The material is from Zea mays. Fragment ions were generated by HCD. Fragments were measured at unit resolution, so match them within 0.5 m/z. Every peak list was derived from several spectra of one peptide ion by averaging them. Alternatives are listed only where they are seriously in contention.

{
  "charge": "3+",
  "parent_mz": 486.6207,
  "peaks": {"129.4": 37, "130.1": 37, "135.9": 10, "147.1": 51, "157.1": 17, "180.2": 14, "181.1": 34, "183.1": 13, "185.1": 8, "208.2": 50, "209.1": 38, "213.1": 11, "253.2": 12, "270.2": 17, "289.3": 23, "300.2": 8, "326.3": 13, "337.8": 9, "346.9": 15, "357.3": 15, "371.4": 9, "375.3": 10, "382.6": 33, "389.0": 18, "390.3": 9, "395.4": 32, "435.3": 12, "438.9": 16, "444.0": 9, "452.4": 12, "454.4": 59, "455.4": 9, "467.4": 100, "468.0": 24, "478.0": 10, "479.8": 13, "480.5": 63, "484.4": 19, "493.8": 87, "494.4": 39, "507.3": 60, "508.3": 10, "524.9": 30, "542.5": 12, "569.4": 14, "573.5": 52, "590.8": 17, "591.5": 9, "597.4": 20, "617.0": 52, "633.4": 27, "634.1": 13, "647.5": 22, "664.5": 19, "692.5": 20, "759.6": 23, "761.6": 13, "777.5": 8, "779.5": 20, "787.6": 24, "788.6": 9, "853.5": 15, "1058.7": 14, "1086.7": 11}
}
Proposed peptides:
1) QPSPDLRPLPPLK [99%]
Modifications: none | Molecular formula: C67H112N18O18 | Intensity explained: 43% | Residues whose order the peaks leave open: Q1-P2, L6-R7, P8-L9, P11-L12
Fragment annotation: 147.1 (y1), 208.2 (b2-H2O), 357.3 (y3), 382.6 (y10³⁺), 454.4 (y4), 455.4 (y4 13C), 467.4 (y8²⁺), 493.8 (b9-H2O²⁺), 507.3 (b5-H2O), 508.3 (b5-H2O 13C), 524.9 (y9²⁺), 542.5 (b10-H2O²⁺), 573.5 (y10²⁺), 590.8 (b11-H2O²⁺), 617.0 (y11²⁺), 664.5 (y6)